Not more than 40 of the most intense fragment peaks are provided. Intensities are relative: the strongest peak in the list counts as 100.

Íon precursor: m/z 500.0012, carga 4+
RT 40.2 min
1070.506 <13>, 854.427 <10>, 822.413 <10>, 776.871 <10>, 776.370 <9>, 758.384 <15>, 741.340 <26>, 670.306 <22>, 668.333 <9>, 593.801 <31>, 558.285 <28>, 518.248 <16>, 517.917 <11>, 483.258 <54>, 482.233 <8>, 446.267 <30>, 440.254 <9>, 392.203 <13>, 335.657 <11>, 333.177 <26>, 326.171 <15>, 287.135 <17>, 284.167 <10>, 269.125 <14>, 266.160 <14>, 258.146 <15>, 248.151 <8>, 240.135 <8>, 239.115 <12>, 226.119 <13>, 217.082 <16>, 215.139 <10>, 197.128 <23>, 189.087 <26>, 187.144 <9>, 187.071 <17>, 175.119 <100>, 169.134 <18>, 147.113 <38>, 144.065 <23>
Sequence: DTHKSEIAHRFNDLGEK [99%]
Formula: C85H133N27O29
Monoisotopic mass: 1995.9763 Da
Precursor mass error: -0.3 ppm
Matched intensity: 36%
From protein: Albumin (ALB, P35747)
Position in protein: 25-41
Measured neutral mass: 1995.976 Da
Residues whose order the peaks leave open: D1-T2, H3-K4, S5-I7, H9-D13, G15-E16
Peak annotations:
| m/z | ion |
|---|---|
| 147.113 | y1 |
| 333.177 | y3 |
| 446.267 | y4 |
| 558.285 | y9(2+) |
| 593.801 | y10(2+) |
| 758.384 | y13(2+) |
| 217.082 | b2 |
| 482.233 | b4 |
| 776.370 | b13(2+) |
| 517.917 | b13(3+) |
| 258.146 | y2-H2O |
| 189.087 | a2 |
| 518.248 | b13(3+)+i |
| 776.871 | b13(2+)+i |

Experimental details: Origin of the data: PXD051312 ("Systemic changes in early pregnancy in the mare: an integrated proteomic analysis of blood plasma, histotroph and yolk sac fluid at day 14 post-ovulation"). The biological source of the sample is Equus caballus. Protease used: trypsin. The spectra were recorded with HCD fragmentation.